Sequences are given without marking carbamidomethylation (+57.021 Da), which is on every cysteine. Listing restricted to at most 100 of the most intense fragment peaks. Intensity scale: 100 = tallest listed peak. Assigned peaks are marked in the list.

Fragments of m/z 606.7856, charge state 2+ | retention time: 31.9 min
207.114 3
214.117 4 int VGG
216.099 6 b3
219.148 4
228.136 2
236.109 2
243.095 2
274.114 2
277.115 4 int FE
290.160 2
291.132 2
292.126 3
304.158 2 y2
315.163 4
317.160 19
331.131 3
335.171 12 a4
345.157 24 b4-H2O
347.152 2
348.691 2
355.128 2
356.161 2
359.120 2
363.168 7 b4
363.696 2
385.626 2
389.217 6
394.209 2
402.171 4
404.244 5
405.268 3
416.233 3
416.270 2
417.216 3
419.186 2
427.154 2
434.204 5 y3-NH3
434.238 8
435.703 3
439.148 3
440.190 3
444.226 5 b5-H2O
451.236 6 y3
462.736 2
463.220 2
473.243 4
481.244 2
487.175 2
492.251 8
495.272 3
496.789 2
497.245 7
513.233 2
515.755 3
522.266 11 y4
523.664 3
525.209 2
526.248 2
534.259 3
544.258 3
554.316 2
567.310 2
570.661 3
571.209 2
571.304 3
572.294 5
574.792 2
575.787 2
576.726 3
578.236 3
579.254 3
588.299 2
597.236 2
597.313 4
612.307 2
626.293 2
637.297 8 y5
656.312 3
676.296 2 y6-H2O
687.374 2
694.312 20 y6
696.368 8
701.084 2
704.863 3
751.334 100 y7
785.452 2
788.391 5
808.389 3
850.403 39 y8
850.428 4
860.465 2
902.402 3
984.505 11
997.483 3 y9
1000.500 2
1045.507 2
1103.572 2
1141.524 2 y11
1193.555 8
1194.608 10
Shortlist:
- AGSFVGGDAFER	near certain, 99%
Formula: C53H77N15O18
Error: -0.4 ppm
Matched intensity: 48%
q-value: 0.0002
Taxon: Caulobacter vibrioides
Neutral mass: 1211.557 Da
Peptide ends: one end was not made by the enzyme
Order not fixed by the main ion series: G2-S3, E11-R12

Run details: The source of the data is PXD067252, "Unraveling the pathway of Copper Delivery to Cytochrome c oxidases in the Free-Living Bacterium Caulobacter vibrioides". Species sampled: Caulobacter vibrioides NA1000. Recorded for this sample: strain: NA1000; material: whole cells. Cleavage enzyme: trypsin. Note that the instrument was timsTOF Pro.